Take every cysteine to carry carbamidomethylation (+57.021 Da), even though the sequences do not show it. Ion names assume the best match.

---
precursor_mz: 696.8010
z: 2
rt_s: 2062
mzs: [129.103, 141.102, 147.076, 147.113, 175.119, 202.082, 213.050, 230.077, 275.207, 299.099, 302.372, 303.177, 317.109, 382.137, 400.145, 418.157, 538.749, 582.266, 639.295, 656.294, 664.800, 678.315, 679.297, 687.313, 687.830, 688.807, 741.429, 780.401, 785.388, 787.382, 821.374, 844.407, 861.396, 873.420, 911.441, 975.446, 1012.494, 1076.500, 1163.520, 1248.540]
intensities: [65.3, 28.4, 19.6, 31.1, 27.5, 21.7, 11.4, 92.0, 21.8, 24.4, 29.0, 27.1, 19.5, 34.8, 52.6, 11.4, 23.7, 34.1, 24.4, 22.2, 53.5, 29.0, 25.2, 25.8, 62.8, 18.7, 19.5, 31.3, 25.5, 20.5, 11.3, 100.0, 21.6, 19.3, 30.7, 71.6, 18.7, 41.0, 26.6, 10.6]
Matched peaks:
- 147.11: y1+
- 275.21: y2+
- 787.38: y6+
- 844.41: y7+
- 975.45: y8+
- 1076.50: y9+
- 538.75: y9++
- 1163.52: y10+
- 582.27: y10++
- 639.30: y11++
- 230.08: b2+
- 317.11: b3+
- 418.16: b4+
- 129.10: y1-H2O+
- 1012.49: y9-CH4SO+
- 213.05: b2-NH3+
- 299.10: b3-H2O+
- 400.15: b4-H2O+
- 202.08: a2+
- 664.80: parent-CH4SO++
Peptide: DNSTMGYM[Oxidation]MAKK
Confidence in the match: low
Alternative assignments: DNSTMGYMM[Oxidation]AKK (low)
Measured neutral mass: 1391.587 Da

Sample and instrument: This one is from Homo sapiens. Recorded for this sample: material: cultured breast cancer cells. Digested with trypsin. Precursors were fragmented using HCD.